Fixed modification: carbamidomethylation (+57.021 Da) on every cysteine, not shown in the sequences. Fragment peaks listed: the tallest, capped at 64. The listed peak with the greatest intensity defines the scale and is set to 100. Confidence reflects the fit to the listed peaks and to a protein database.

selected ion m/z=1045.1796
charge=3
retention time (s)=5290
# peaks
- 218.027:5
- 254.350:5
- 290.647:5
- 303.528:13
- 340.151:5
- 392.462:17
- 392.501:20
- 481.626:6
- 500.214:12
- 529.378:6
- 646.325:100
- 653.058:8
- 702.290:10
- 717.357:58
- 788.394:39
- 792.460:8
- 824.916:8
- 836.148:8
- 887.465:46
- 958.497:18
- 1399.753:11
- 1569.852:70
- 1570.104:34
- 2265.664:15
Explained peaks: 646.325 is y5, 717.357 is y6 +A, 788.394 is y7 +A, 887.465 is y8 +V, 958.497 is y9 +A, 702.290 is b6, 500.214 is internal-PCLE
Ranking:
1. TQDEEVGDGTTSVIILSGEMLAVAAPCLEK [60%]

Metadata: In terms of species, the sample is from Schistosoma mansoni. The sample: material: esophageal fragment; time: adult, 45 days after mouse infection. Protease for the digest: trypsin.